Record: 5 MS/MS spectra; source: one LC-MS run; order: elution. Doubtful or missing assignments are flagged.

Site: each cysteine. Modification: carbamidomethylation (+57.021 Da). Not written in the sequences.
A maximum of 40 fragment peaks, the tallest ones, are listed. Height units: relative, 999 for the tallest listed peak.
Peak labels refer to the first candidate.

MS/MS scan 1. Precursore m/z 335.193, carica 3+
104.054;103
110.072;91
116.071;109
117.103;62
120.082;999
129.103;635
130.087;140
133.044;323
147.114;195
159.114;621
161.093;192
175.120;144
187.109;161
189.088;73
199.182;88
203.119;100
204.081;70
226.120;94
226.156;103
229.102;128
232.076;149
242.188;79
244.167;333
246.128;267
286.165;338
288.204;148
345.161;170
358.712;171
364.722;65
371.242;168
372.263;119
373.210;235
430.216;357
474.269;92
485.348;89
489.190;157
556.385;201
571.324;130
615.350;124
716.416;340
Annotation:
y1 147.11
y2 244.17
y3 372.26
y4 485.35
y5 556.39
y6 716.42
y6(2+) 358.71
b2 189.09
y1-H2O 129.10
y1-NH3 130.09
y2-H2O 226.16
a2 161.09
int CAL 345.16
immonium C(cam) 133.04
Proposed peptides:
1. TSVCALKPK, probability 0.99
PTMs: only the fixed ones; Measured neutral mass: 1002.557 Da; Order taken from the database: T1-S2

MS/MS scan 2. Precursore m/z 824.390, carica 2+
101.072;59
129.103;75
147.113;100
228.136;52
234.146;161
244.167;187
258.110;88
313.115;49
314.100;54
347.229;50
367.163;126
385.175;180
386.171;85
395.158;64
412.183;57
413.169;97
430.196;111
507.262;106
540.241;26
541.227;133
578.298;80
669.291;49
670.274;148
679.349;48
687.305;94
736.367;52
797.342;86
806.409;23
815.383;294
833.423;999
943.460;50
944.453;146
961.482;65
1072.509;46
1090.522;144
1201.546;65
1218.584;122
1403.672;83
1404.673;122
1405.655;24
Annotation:
y1 147.11
y2 234.15
y3 347.23
y4 507.26
y5 578.30
y6 679.35
y7 736.37
y8 833.42
y9 961.48
y10 1090.52
y11 1218.58
y13 1404.67
b4 430.20
b6 687.31
y1-H2O 129.10
y9-H2O 943.46
y9-NH3 944.45
y10-H2O 1072.51
y11-NH3 1201.55
b3-H2O 313.12
b3-NH3 314.10
b4-H2O 412.18
b4-NH3 413.17
b5-H2O 540.24
b5-NH3 541.23
b6-H2O 669.29
b6-NH3 670.27
b7-H2O 797.34
a1 101.07
precursor-H2O(2+) 815.38
int VQ 228.14
int QE 258.11
int QEQ 386.17
Proposed peptides:
1. QN[+0.9840]SVQEQPGTACLSK, probability 0.98
PTMs: deamidation on N2; Measured neutral mass: 1646.765 Da; Order taken from the database: Q1-N2, S3-V4

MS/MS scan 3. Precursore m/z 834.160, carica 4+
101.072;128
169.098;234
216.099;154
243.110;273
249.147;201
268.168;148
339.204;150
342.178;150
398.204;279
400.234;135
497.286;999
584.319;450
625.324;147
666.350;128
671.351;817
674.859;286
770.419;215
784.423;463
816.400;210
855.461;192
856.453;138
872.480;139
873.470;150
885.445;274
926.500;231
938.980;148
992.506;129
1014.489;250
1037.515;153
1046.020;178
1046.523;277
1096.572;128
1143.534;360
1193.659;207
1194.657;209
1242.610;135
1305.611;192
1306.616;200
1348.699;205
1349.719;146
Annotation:
y3 400.23
y4 497.29
y4(2+) 249.15
y5 584.32
y6 671.35
y7 770.42
y8 885.45
y9 1014.49
y10 1143.53
y11 1242.61
b11(2+) 625.32
b12 1348.70
b12(2+) 674.86
b17(2+) 938.98
b19(2+) 1046.52
b12-NH3(2+) 666.35
b19-H2O(2+) 1037.52
int SQ 216.10
immonium Q 101.07
Proposed peptides:
1. EPGRPTPTYHLVPN[+0.9840]TSQSQVEEDVSSPPQR, probability 0.45
2. EPGRPTPTYHLVPNTSQ[+0.9840]SQVEEDVSSPPQR, probability 0.30
3. EPGRPTPTYHLVPNTSQSQVEEDVSSPPQR at M+1, probability 0.10
4. EPGRPTPTYHLVPNTSQSQ[+0.9840]VEEDVSSPPQR, probability 0.05
Measured neutral mass: 3332.611 Da

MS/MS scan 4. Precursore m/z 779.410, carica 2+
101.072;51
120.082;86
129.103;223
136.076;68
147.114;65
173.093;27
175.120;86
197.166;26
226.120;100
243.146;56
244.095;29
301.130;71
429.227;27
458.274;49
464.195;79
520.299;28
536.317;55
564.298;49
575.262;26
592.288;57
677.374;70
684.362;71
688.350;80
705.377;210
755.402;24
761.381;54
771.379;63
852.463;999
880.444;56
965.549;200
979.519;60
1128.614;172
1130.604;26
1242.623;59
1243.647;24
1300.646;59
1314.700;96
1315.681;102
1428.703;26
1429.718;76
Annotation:
y1 175.12
y4 458.27
y6 684.36
y7 755.40
y8 852.46
y9 965.55
y10 1128.61
y11 1314.70
y12 1428.70
b2 243.15
b3 429.23
b4 592.29
b5 705.38
b2-NH3 226.12
b4-NH3 575.26
b5-NH3 688.35
a4 564.30
int NW 301.13
int NWY 464.20
immonium Y 136.08
y12 iso1 1429.72
Proposed peptides:
1. KNWYLPAPEVSPR at M+1, probability 0.90
PTMs: none; Measured neutral mass: 1556.805 Da (M+1 peak); Order taken from the database: P8-E9, V10-P12

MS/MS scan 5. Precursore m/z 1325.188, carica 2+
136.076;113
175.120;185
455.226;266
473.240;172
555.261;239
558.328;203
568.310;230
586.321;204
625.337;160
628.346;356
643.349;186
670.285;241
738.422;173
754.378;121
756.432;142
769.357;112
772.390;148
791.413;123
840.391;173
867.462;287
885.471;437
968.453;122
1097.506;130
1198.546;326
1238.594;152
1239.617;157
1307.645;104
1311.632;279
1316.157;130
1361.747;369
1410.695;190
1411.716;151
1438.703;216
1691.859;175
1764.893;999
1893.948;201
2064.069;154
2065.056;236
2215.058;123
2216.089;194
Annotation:
y4 555.26
y5 670.29
y6 769.36
y7 840.39
y8 968.45
y9 1097.51
y10 1198.55
y11 1311.63
y12 1410.70
y16 1764.89
y17 1893.95
y19 2064.07
b6 473.24
b7 586.32
b8 643.35
b9 756.43
b10 885.47
b6-H2O 455.23
b7-H2O 568.31
b8-H2O 625.34
b9-H2O 738.42
b10-H2O 867.46
a7 558.33
precursor-H2O(2+) 1316.16
y19 iso1 2065.06
Proposed peptides:
1. IGTSGGIGLEPGTVVITEQAVDTCFK, probability 0.99
PTMs: only the fixed ones; Measured neutral mass: 2648.361 Da; Order taken from the database: I1-G6, P11-V14, T23-K26

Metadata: organism=Homo sapiens. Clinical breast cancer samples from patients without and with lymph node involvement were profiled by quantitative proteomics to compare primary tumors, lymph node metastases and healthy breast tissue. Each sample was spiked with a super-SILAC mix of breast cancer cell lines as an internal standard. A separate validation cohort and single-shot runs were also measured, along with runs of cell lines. Recorded for this sample: material: cell line. Enzymatic digestion was performed using trypsin. Ion dissociation was performed by HCD.